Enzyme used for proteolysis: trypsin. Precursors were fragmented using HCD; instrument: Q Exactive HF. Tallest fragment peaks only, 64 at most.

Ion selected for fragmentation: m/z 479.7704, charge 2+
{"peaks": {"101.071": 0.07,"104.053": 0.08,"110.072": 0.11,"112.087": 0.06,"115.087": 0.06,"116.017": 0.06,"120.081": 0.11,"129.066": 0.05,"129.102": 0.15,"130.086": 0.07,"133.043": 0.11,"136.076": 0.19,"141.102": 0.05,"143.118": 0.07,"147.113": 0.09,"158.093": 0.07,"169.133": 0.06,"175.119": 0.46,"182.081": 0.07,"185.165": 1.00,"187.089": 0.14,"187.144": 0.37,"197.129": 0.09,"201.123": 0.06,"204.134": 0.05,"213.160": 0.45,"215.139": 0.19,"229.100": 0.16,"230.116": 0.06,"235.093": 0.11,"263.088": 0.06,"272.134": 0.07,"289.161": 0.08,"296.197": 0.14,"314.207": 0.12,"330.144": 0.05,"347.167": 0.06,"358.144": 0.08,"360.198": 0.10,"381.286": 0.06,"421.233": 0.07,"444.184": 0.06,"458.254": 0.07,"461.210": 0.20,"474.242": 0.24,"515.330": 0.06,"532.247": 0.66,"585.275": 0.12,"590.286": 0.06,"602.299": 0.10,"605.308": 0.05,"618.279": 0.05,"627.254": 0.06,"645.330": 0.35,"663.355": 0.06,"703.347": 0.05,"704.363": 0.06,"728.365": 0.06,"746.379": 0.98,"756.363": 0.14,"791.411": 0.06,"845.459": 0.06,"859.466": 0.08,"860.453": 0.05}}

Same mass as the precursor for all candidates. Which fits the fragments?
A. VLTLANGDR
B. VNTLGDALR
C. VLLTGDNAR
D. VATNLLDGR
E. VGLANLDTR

Result: A, VLTLANGDR. The matched b and y ions number 9 for A, 2 for B, 6 for C, 3 for D and 2 for E.

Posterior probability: 0.99
Marked peaks: 185.165 [a2], 746.379 [y7], 532.247 [y5], 175.119 [y1], 213.160 [b2], 187.144 [int LT-CO], 645.330 [y6], 461.210 [y4], 215.139 [int LT], 296.197 [b3-H2O], 314.207 [b3], 197.129 [int LT-H2O], 859.466 [y8], 272.134 [y2-H2O], 421.233 [y8-H2O++], 158.093 [y1-NH3], 728.365 [y7-H2O], 444.184 [y4-NH3], 347.167 [y3], 112.087 [R-NH3 immonium], 330.144 [y3-NH3]